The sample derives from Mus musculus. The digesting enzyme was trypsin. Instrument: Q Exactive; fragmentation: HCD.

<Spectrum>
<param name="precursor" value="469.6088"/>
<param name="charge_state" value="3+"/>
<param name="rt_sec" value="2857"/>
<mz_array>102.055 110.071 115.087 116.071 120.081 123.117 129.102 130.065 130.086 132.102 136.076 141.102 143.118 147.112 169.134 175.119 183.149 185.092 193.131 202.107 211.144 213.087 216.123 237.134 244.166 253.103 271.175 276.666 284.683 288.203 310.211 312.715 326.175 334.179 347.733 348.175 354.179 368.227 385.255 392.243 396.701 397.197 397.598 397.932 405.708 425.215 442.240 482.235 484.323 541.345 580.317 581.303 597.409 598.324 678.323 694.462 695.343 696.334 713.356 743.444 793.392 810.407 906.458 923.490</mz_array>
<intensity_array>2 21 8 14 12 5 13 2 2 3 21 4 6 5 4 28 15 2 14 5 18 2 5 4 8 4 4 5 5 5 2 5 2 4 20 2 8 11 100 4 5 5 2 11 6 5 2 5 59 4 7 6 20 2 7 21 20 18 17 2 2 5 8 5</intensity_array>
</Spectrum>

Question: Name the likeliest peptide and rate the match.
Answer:
  QK[GG]AGVDPLVPLR (secure)

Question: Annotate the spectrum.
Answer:
385.255 → y3
484.323 → y4
175.119 → y1
694.462 → y6
347.733 → y6²⁺
597.409 → y5
695.343 → b6-H2O
211.144 → int. PL
696.334 → b6-NH3
713.356 → b6
183.149 → int. PL-CO
193.131 → y3²⁺
368.227 → y3-NH3
354.179 → b2-NH3
906.458 → b8-NH3
580.317 → b5-H2O
581.303 → b5-NH3
405.708 → b7²⁺
482.235 → b4-NH3
923.490 → b8
288.203 → y2
425.215 → b3-NH3
397.197 → b7-NH3²⁺
810.407 → b7
396.701 → b7-H2O²⁺
271.175 → y2-NH3
598.324 → b5
213.087 → int. DP
442.240 → b3
185.092 → int. DP-CO
310.211 → int. PLV
348.175 → b6-H2O²⁺

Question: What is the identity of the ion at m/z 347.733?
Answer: m/z 347.733, ion y6²⁺, the last 6 residues (PLVPLR), charge 2+.

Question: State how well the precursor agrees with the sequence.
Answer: Error +0.3 ppm vs. calculated m/z 469.6087.